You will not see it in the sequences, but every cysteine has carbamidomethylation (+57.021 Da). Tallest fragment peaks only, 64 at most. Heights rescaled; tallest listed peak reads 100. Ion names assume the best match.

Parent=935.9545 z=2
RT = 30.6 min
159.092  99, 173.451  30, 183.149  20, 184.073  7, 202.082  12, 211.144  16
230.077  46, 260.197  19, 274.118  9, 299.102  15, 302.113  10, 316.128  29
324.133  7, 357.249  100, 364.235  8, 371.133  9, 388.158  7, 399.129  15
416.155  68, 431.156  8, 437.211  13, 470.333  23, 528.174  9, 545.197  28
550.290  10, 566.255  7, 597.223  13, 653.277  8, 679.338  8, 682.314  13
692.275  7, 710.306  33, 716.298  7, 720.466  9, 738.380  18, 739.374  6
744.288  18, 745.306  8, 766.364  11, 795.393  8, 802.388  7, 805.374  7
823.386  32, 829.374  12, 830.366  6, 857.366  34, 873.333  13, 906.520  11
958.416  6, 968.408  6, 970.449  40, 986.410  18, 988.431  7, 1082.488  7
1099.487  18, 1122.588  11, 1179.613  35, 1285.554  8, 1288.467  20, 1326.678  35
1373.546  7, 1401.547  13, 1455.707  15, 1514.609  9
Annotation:
159.092  immonium W
183.149  int IP-28
202.082  a2
211.144  int IP
230.077  b2
260.197  y2
274.118  int DW-28
302.113  int DW
316.128  int WE
357.249  y3
364.235  int HII
388.158  a3
399.129  b3-17
416.155  b3
431.156  int DWE
437.211  int GEHI
470.333  y4
528.174  b4-17
545.197  b4
692.275  b5
720.466  y6
1288.467  b11
1401.547  b12
Top candidate: NDWEFGSEGEHIIPLK
Posterior probability: 0.99
PTMs: none; Formula: C85H123N21O27; Calculated monoisotopic mass: 1869.8897 Da; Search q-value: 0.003; Source protein: YARHG domain-containing protein (HMPREF0397_1238, D5RDF3); Protein positions: 25-40; Species: Fusobacterium nucleatum

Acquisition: Sample: Fusobacterium nucleatum subsp. nucleatum ATCC 23726. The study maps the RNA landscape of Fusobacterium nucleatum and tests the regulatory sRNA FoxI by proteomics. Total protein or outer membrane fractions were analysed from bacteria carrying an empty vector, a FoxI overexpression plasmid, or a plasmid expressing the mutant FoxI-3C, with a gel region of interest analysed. Proteins alkylated, acetone precipitated and trypsin digested; peptides desalted and analysed by nano LC-MS/MS on an Orbitrap Fusion with PicoView ion source. Sample conditions: strain: ATCC 23726. enzyme=trypsin. The instrument was Orbitrap Fusion, and the fragmentation method was HCD.